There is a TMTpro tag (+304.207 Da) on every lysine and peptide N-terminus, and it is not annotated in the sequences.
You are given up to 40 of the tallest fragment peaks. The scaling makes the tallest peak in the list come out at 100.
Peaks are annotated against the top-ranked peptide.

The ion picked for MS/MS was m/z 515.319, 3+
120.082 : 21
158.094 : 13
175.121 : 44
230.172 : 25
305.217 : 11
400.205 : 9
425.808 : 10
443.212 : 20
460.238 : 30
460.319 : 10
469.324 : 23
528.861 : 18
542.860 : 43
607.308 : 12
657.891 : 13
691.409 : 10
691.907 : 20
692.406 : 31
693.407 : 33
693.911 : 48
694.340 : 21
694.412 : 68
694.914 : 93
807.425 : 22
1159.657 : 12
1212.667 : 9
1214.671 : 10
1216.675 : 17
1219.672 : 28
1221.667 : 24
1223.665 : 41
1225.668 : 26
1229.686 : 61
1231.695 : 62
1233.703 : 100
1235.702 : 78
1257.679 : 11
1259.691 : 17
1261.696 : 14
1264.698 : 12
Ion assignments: y1 +R (175.121), y4 +PMG (460.238), y5 +F (607.308), y6 +S (694.340), y7 +L (807.425), b2^2 +KL (425.808), b3^2 +S (469.324), b4^2 +F (542.860), y1-17 (158.094), y4-17 (443.212), b3-18^2 (460.319), imm. F (120.082), cleaved tag (305.217)
Peptide: KLSFPMGR - high
Mods: only the fixed ones
Molecular formula: C58[13C]14H120N14[15N]4O16S
Calculated mass: 1542.9201 Da
Matched intensity: 24%
Bonds covered: 5 of 7
Measured neutral mass: 1542.935 Da
Order not fixed by the main ion series: P5-G7

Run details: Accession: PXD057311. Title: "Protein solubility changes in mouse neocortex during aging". The sample originates from Mus musculus. Experimental condition: run type: fraction series; material: neocortex; fraction: basic pH fraction 42. The proteins had been digested by trypsin. Peptides were fragmented with HCD and the spectra were recorded on Orbitrap Exploris 480.